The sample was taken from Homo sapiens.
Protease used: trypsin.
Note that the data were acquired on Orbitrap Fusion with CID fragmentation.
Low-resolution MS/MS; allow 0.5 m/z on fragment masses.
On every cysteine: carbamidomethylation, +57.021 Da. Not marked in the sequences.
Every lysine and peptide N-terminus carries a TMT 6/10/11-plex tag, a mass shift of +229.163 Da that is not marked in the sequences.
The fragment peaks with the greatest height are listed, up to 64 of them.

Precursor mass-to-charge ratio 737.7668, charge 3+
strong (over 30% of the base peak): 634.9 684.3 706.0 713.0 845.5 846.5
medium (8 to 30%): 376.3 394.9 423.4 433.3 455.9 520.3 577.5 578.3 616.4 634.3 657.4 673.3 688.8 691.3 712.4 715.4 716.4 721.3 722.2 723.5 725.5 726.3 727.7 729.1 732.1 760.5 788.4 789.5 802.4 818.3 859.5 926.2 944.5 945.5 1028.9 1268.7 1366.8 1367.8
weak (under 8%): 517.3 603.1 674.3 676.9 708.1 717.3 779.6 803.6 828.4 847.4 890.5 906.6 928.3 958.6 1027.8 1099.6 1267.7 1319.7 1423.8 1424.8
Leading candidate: TLRPGEVTALVGPNGSGK - 99%
Modified residues: only the fixed ones | Molecular formula: C91[13C]8H169N25[15N]2O29 | Mass error: -0.1 ppm | Intensity explained: 44% | Cleavages seen: 8 of 17 | Order taken from the database: T1-L10
Peak annotations:
| m/z | ion |
|---|---|
| 684.3 | b11++ |
| 845.5 | y7+ |
| 634.3 | b10++ |
| 712.4 | b12++ |
| 577.5 | y4+ |
| 788.4 | y6+ |
| 673.3 | y5-H2O+ |
| 732.1 | precursor-H2O+++ |
| 433.3 | y2+ |
| 789.5 | y6+ isotope |
| 423.4 | y7++ |
| 394.9 | y6++ |
| 1366.8 | b11+ |
| 818.3 | b14++ |
| 520.3 | y3+ |
| 944.5 | y8+ |
| 376.3 | y1+ |
| 691.3 | y5+ |
| 1423.8 | b12+ |
| 1424.8 | b12+ isotope |
| 828.4 | y7-NH3+ |
| 1267.7 | b10+ |